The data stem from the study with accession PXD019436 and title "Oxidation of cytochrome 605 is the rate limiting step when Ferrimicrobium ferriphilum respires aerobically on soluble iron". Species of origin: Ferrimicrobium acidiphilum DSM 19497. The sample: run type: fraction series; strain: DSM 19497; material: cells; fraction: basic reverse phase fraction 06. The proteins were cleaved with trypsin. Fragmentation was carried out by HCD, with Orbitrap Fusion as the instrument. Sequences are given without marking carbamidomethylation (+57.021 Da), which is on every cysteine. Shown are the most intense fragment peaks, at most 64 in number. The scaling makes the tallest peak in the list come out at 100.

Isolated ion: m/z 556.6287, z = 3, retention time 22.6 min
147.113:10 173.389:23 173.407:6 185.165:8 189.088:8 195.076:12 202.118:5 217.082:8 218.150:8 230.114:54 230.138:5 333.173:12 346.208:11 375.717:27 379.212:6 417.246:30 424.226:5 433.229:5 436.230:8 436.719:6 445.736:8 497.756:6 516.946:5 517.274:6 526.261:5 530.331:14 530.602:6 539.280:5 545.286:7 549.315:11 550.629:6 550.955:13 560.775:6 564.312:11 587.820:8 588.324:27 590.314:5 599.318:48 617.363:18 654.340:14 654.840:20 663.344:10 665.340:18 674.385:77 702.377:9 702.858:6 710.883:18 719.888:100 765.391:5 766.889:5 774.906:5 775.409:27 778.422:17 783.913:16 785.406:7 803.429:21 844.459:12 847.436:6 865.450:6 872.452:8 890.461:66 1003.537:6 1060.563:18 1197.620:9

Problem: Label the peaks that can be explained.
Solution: 147.11 = y1 | 218.15 = y2 | 346.21 = y3 | 417.25 = y4 | 530.33 = y5 | 617.36 = y6 | 674.39 = y7 | 803.43 = y8 | 890.46 = y9 | 445.74 = y9++ | 1003.54 = y10 | 1060.56 = y11 | 1197.62 = y12 | 599.32 = y12++ | 663.34 = y13++ | 719.89 = y14++ | 783.91 = y15++ | 230.11 = b2 | 665.34 = b6 | 333.17 = b6++ | 778.42 = b7 | 865.45 = b8 | 433.23 = b8++ | 497.76 = b9++ | 526.26 = b10++ | 785.41 = y8-H2O | 872.45 = y9-H2O | 654.34 = y13-H2O++ | 654.84 = y13-NH3++ | 710.88 = y14-H2O++ | 774.91 = y15-H2O++ | 775.41 = y15-NH3++ | 590.31 = b5-H2O | 847.44 = b8-H2O | 424.23 = b8-H2O++ | 560.78 = b11-H2O++ | 202.12 = a2 | 550.63 = precursor-H2O+++ | 550.96 = precursor-NH3+++ | 189.09 = SE-CO internal | 217.08 = SE internal | 379.21 = IQH internal | 436.23 = IQHG internal

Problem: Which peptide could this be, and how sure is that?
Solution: TQIQHGISEGSLAQAK
Probability: 99%

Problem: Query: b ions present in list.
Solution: b2, b6, b7, b8, b9 and b10.

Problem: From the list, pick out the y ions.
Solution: y1, y2, y3, y4, y5, y6, y7, y8, y9, y10, y11, y12, y13, y14 and y15.